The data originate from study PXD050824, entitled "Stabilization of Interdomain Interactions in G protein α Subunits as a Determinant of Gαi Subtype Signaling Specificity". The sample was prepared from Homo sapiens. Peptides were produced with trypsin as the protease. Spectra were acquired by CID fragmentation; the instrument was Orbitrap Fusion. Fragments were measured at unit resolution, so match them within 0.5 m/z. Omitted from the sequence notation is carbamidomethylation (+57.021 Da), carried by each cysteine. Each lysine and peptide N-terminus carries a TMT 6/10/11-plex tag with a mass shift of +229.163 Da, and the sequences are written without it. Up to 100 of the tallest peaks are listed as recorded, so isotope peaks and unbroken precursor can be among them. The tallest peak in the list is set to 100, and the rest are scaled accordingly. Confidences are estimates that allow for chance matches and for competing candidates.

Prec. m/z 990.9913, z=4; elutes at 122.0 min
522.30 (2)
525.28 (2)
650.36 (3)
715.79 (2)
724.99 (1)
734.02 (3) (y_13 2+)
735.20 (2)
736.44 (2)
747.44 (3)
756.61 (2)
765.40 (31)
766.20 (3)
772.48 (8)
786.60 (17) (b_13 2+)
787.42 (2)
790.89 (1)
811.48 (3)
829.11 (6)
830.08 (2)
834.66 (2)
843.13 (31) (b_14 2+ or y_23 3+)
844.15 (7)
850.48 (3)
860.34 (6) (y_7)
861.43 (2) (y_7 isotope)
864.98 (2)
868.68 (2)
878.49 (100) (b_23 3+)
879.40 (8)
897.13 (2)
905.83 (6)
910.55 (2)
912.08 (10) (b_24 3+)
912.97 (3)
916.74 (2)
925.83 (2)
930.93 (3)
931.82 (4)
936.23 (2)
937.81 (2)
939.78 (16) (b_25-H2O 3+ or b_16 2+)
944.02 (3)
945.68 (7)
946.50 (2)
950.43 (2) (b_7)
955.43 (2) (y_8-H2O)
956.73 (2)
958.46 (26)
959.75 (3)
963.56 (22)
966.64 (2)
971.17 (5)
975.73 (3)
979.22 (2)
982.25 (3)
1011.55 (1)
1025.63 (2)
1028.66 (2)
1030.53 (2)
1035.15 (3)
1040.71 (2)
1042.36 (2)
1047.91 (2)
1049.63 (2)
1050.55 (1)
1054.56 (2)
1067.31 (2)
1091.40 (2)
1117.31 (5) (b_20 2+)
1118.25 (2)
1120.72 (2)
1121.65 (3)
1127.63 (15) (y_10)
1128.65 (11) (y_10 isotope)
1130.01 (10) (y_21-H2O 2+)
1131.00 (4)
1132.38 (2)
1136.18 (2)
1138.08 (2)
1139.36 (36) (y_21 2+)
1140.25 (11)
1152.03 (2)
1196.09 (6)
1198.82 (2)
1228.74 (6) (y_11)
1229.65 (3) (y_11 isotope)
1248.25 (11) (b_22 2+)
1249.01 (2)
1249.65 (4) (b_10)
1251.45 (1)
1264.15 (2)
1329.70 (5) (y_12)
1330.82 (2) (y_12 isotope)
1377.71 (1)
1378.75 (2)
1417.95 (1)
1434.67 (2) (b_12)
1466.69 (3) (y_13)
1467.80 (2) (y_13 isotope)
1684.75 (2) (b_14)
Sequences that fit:
  SCSVTDAVAEQGHLPPPSVAYVHTTPGLPSGWEER	99%
Modifications: only the fixed ones
Theoretical neutral mass: 3959.9315 Da
Mass error: +1.2 ppm
Backbone bonds with an ion: 11 of 34
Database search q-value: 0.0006